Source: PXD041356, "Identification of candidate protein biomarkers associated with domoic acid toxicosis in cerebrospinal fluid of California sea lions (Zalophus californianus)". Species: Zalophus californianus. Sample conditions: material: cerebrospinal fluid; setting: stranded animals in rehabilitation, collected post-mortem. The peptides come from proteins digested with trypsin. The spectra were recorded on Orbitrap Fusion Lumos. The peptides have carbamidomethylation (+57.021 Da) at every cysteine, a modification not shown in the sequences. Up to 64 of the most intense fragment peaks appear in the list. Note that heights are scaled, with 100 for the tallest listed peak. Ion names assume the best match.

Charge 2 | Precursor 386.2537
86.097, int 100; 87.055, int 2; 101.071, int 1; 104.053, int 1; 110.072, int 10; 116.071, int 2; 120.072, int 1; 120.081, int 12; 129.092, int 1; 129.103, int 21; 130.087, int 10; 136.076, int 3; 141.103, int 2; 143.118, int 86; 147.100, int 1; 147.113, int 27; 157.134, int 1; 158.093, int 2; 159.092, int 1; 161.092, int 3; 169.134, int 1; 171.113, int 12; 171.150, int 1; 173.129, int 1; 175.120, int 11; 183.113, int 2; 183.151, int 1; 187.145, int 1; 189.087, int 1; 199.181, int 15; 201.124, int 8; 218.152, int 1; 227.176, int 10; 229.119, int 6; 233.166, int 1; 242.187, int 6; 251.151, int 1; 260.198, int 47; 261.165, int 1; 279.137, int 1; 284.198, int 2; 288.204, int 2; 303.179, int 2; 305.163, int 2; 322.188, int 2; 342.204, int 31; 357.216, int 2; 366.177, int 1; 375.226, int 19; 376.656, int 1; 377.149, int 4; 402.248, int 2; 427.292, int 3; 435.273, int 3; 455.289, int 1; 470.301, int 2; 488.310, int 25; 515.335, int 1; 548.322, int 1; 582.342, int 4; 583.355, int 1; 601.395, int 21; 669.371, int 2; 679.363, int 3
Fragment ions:
- imm L/I, 86.10
- y1-H2O, 129.10
- y1-NH3, 130.09
- a2, 143.12
- y1, 147.11
- b2, 171.11
- int. LL-CO, 199.18
- int. LD-CO, 201.12
- int. LL, 227.18
- int. LD, 229.12
- y2-H2O, 242.19
- y2, 260.20
- b3, 284.20
- int. LLD, 342.20
- y3-H2O, 357.22
- y3, 375.23
- int. LLLD, 455.29
- y4-H2O, 470.30
- y4, 488.31
- y5, 601.40
Rank 1: GLLLDLK 45%; else GLILDLK 25%; else GLILDIK 25%
The I/L forms fit the peaks equally well.
Precursor neutral mass: 770.493 Da